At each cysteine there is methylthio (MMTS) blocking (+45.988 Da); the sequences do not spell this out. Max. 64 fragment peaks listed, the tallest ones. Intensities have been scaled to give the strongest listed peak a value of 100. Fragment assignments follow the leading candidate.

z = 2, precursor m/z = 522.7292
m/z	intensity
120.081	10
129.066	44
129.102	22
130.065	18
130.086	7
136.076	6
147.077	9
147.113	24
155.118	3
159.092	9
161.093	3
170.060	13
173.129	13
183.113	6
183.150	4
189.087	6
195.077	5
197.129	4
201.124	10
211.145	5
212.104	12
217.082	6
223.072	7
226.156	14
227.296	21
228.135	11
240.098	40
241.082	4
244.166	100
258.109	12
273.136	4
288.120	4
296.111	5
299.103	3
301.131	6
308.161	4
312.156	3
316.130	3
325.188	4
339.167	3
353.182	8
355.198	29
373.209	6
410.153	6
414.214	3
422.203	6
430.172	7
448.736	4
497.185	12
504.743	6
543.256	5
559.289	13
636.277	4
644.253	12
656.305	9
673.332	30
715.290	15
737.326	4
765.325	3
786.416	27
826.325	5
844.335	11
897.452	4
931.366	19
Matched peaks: {"147.113": "y1 +K", "296.111": "y2 +C", "410.153": "y3 +N", "497.185": "y4 +S", "644.253": "y5 +F", "715.290": "y6 +A", "844.335": "y7 +E", "931.366": "y8 +S", "201.124": "b2 +LS", "129.102": "y1-H2O", "130.086": "y1-NH3", "826.325": "y7-H2O", "183.113": "b2-H2O", "312.156": "b3-H2O", "173.129": "a2", "288.120": "internal-SEA", "120.081": "F immonium"}
Call: LSEAFSNCK
Estimated confidence: very high
Mods: only the fixed ones
Molecular formula: C43H69N11O15S2
Intensity explained: 25%
Protein: GRR1-like protein 1 (GRH1, Q9ZR12)
Protein positions: 253-261
Protein's organism: Arabidopsis thaliana
Neutral mass: 1043.444 Da

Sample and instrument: The origin of the sample is Arabidopsis thaliana. The sample: strain: Col-0; material: seedlings, 7-day-old; extract: streptavidin pull-down of biotinylated proteins, on-bead trypsin digest. The proteins underwent trypsin digestion. Run on Orbitrap Exploris 480, fragmented with HCD.